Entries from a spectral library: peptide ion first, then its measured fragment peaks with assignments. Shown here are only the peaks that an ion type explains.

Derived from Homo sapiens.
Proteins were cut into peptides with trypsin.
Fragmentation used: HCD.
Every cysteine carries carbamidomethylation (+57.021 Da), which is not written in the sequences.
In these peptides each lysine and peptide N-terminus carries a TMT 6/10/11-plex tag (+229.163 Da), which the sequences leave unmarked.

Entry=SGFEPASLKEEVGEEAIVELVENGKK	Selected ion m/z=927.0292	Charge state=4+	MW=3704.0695
# m/z  height  assignment
102.056  12  immonium E
120.081  16  immonium F
187.072  8  int. GE
229.118  8  int. EV
230.170  100  tag ion
316.114  8  int. GEE
317.203  12  b1
374.224  7  b2
376.276  36  y1
387.152  8  int. GEEA
395.781  18  y3++
452.803  32  y4++
517.325  14  y5++
521.293  12  b3
566.859  12  y6++
622.340  11  a4
623.401  14  y7++
650.335  54  b4
687.923  14  y8++
688.400  20  b9++
737.455  13  y9++
752.924  23  b10++
790.555  21  y3
793.998  8  y10++
817.446  51  b11++
818.424  9  b6
866.980  42  b12++
895.492  13  b13++
904.598  24  y4
905.459  7  b7
922.522  13  precursor-H2O++++
922.772  56  precursor-NH3++++
923.020  44  precursor-NH3++++ 13C
960.012  20  b14++
987.070  18  y14++
1019.256  17  y22+++
1024.534  30  b15++
1033.641  42  y5
1036.604  10  y15++
1060.052  57  b16++
1116.595  40  b17++
1132.710  24  y6
1166.132  16  b18++
1230.650  27  b19++
1245.794  11  y7
1374.839  17  y8
1473.904  12  y9
P(correct): 99%

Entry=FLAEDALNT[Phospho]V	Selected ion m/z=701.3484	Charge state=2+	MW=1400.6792
# m/z  height  assignment
102.055  3  immonium E
118.086  4  y1
120.081  4  immonium F
201.123  35  y2-H3PO4
227.066  4  int. ED-H2O
228.134  3  int. LN
230.170  15  tag ion
245.077  4  int. ED
315.166  27  y3-H3PO4
316.115  3  int. AED
377.238  19  b1
490.322  21  b2
561.360  26  b3
662.407  3  a4
690.402  15  b4
787.421  3  b5-H2O
805.429  100  b5
848.472  7  a6
858.454  4  b6-H2O
876.466  78  b6
961.553  7  a7
989.548  18  b7
1103.590  5  b8
1186.635  3  b9-H3PO4
P(correct): 99%

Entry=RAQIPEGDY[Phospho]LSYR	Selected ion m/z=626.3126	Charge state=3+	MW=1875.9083
# m/z  height  assignment
101.071  13  immonium Q
112.087  15  immonium R-NH3
136.076  62  immonium Y
158.092  27  y1-NH3
175.119  100  y1
193.639  19  b1++
199.108  28  int. PE-CO
216.042  60  immonium Y(ph)
227.103  24  int. PE
230.170  13  tag ion
284.674  19  b3-NH3++
293.187  81  b3++
321.156  15  y2-NH3
338.182  27  y2
349.729  23  b4++
399.151  18  int. PEGD
416.085  16  int. GDY[Phospho]
425.214  21  y3
440.282  24  b2-NH3
457.308  32  b2
462.776  36  b6++
538.298  15  y4
548.801  89  b8++
568.341  95  b3-NH3
585.367  33  b3
590.240  17  y9++
590.741  22  y9++ 13C
593.652  14  precursor-H3PO4+++
670.317  23  b9++
670.456  50  a4
670.817  33  b9++ 13C
681.425  29  b4-NH3
698.451  29  b4
761.369  12  b11-H2O++
781.328  40  y5
953.376  53  y7
1064.408  27  y8-H2O
1179.470  35  y9
1180.475  44  y9 13C
P(correct): 99%